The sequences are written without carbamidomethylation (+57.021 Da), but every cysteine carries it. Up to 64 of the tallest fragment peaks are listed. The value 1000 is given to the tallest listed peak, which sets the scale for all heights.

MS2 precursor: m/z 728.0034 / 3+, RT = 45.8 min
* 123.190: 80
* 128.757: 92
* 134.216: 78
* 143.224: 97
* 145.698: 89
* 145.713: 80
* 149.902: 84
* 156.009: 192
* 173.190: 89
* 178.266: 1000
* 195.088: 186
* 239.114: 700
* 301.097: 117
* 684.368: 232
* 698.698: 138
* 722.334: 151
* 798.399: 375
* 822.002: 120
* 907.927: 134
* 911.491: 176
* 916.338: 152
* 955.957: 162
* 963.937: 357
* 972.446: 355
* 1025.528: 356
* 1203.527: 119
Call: THQEMCEQLNINHMIQR
Certainty: 0.90
PTMs: only the fixed ones; Intensity explained: 50%; Backbone bonds with an ion: 6 of 16; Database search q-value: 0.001; From protein: Ubiquitin conjugation factor E4 A (Ube4a, E9Q735); Location: 74-90
Ions assigned:
* 123.190: 80 ?
* 128.757: 92 ?
* 134.216: 78 ?
* 143.224: 97 ?
* 145.698: 89 ?
* 145.713: 80 ?
* 149.902: 84 ?
* 156.009: 192 ?
* 173.190: 89 ?
* 178.266: 1000 ?
* 195.088: 186 ?
* 239.114: 700 b2
* 301.097: 117 ?
* 684.368: 232 y5
* 698.698: 138 ?
* 722.334: 151 precursor-NH3^3
* 798.399: 375 y6
* 822.002: 120 ?
* 907.927: 134 ?
* 911.491: 176 y7
* 916.338: 152 b7
* 955.957: 162 ?
* 963.937: 357 y15-NH3^2
* 972.446: 355 y15^2
* 1025.528: 356 y8
* 1203.527: 119 ?

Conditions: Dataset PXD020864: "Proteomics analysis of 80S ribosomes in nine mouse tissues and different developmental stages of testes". organism=Mus musculus. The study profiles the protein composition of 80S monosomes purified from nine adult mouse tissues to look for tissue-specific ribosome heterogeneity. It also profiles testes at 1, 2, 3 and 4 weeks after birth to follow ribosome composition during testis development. Experimental condition: material: testis; time: adult; extract: 80S ribosome (monosome) proteins. Peptides were produced with trypsin as the protease. Run on Orbitrap Fusion Lumos, fragmented with HCD.